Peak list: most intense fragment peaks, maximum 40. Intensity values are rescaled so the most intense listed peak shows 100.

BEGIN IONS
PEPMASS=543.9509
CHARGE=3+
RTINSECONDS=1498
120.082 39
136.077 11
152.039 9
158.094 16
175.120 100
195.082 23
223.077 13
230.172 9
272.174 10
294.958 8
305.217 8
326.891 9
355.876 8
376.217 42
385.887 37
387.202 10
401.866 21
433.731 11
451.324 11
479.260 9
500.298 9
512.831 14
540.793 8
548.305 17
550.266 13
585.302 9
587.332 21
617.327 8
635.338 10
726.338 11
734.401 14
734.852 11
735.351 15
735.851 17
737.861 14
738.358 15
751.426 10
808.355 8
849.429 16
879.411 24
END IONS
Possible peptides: {"(tmtpro)-GGESEDFSSVRR": "probable, 90%"}
Modifications: a TMTpro tag on the N-terminus; Elemental formula: C61[13C]7H109N19[15N]2O25; Mass error: +14.1 ppm; Share of listed intensity explained: 52%; Cleavages seen: 5 of 11; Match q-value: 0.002; Protein: Acyl-CoA-binding domain-containing protein 5 (Acbd5, Q5XG73); Protein positions: 374-385; Organism: Mus musculus; Stretches of unproven order: G1-E3, F7-R11
Fragment matches: 175.12 -> y1, 376.22 -> y6 2+, 120.08 -> Imm-F, 879.41 -> b6, 587.33 -> y5-NH3, 548.31 -> b3, 158.09 -> y1-NH3, 849.43 -> y7-NH3, 734.40 -> y6-NH3, 433.73 -> y7 2+, 635.34 -> b4, 751.43 -> y6, 500.30 -> y4-NH3, 305.22 -> whole tag, 617.33 -> b4-H2O

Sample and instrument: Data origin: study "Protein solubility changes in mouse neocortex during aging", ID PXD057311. Biological source: Mus musculus. Conditions of this sample: run type: fraction series; material: neocortex; fraction: basic pH fraction 30. Digestion protease: trypsin. For these measurements the instrument was Orbitrap Exploris 480 and fragmentation was done by HCD.